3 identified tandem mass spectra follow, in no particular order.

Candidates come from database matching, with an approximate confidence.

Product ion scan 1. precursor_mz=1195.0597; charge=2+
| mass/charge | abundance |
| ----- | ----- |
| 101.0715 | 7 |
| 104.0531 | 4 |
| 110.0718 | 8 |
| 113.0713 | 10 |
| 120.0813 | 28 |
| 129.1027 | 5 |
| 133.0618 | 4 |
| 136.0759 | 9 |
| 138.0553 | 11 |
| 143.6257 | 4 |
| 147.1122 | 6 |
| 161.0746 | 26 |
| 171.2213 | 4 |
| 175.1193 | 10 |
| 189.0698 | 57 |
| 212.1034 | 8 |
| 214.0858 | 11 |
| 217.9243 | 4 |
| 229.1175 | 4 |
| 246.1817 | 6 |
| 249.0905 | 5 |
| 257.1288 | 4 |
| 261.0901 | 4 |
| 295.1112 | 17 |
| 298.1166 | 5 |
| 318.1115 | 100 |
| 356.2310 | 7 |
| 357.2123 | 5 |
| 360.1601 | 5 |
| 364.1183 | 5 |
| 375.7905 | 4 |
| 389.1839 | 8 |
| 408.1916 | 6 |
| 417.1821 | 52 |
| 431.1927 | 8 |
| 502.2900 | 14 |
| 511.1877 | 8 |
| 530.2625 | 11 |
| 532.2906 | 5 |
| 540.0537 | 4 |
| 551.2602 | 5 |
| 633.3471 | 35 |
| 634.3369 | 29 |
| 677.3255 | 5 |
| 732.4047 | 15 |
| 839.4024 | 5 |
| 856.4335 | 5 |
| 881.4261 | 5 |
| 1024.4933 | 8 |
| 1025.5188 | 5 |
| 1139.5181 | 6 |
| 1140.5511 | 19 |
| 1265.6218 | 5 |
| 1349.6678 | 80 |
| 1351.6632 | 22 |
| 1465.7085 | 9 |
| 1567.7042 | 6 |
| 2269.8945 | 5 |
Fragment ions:
- 147.1122: y1 +K
- 246.1817: y2 +V
- 502.2900: y4 +QQ
- 633.3471: y5 +M
- 732.4047: y6 +V
- 1024.4933: y8 +EY
- 1139.5181: y9 +D
- 1349.6678: y11 +PI
- 189.0698: b2 +GM
- 318.1115: b3 +E
- 417.1821: b4 +V
- 530.2625: b5 +L
- 677.3255: b6 +F
- 129.1027: y1-H2O
- 356.2310: y3-H2O
- 357.2123: y3-NH3
- 161.0746: a2
- 389.1839: a4
- 229.1175: internal EV
- 249.0905: internal M(ox)T
- 261.0901: internal ME
- 295.1112: internal FM(ox)
- 360.1601: internal MEV
- 364.1183: internal M(ox)TD
- 408.1916: internal LFM(ox)
- 511.1877: internal FM(ox)TD
- 101.0715: immonium Q
- 104.0531: immonium M
- 120.0813: immonium F
- 136.0759: immonium Y
Peptide: GMEVLFM(ox)TDPIDEYVMQQVK (0.99)

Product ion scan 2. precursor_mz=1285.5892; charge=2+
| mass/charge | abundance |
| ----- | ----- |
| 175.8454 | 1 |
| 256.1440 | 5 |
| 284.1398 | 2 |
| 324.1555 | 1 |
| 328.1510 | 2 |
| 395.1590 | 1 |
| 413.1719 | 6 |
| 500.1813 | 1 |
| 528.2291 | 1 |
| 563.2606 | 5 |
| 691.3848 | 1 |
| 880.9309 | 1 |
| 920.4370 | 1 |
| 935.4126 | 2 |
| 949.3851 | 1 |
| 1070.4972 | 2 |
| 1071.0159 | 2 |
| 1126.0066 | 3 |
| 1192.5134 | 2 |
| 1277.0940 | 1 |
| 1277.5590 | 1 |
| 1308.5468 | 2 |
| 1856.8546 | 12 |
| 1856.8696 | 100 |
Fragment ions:
- 563.2606: y4
- 935.4126: y7 +KED
- 1192.5134: y10 +AAD
- 1856.8696: y16
- 1070.4972: y18²⁺ +PW
- 528.2291: b5
- 920.4370: y16-NH3²⁺
- 1126.0066: y19-H2O²⁺
- 413.1719: b4-H2O
- 1277.0940: p-NH3²⁺
- 256.1440: internal PW-CO
- 284.1398: internal PW
- 324.1555: internal PPE
- 328.1510: internal TEP
Peptide: EATEPWPPELLDAADKEDQMER (0.90)

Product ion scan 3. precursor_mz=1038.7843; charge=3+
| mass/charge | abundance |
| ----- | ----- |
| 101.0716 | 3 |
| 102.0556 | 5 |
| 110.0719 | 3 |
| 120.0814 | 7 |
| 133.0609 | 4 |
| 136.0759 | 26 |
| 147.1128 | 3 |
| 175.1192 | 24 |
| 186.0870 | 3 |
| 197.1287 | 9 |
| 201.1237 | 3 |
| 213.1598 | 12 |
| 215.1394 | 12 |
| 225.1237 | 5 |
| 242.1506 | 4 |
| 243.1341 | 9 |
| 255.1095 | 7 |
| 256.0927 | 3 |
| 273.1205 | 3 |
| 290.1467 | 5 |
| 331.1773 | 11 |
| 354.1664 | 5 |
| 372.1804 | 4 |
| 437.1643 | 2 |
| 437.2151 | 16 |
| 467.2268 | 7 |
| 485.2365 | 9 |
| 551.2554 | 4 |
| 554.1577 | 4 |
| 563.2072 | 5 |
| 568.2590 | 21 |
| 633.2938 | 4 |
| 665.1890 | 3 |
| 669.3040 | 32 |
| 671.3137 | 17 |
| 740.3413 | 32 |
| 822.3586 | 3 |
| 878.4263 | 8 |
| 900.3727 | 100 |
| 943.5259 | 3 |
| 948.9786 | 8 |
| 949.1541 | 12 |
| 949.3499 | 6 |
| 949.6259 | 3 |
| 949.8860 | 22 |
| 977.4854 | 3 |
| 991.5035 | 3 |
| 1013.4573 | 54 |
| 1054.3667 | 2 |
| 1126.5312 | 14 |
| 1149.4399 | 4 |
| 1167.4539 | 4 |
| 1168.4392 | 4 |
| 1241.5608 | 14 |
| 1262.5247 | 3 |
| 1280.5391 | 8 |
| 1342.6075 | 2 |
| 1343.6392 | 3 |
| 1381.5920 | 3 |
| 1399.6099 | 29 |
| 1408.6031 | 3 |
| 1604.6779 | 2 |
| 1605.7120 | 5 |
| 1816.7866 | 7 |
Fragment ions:
- 175.1192: y1 +R
- 290.1467: y2 +D
- 437.2151: y3 +F
- 568.2590: y4 +M
- 669.3040: y5 +T
- 740.3413: y6 +A
- 900.3727: y7 +C(cam)
- 1013.4573: y8 +L
- 1126.5312: y9 +L
- 1241.5608: y10 +D
- 1342.6075: y11 +T
- 243.1341: b2 +EL
- 372.1804: b3 +E
- 1054.3667: b9
- 1167.4539: b10 +L
- 1280.5391: b11 +I
- 1408.6031: b12 +Q
- 273.1205: y2-NH3
- 1816.7866: y16-H2O
- 225.1237: b2-H2O
- 354.1664: b3-H2O
- 1149.4399: b10-H2O
- 1262.5247: b11-H2O
- 102.0556: a1
- 215.1394: a2
- 186.0870: internal QG
- 242.1506: internal IQ
- 437.1643: internal YGTD
- 101.0716: immonium Q
- 120.0814: immonium F
- 136.0759: immonium Y
Peptide: ELEEGSM(ox)M(ox)DLIQGSYGTDLLC(cam)ATMFDR (0.99)

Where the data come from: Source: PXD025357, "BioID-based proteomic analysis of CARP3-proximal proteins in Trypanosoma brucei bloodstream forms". The specimen is from Trypanosoma brucei. The proteins had been digested by trypsin. Measured on Q Exactive. Multiply charged fragments may be listed at their singly charged m/z, since the data were charge-deconvoluted.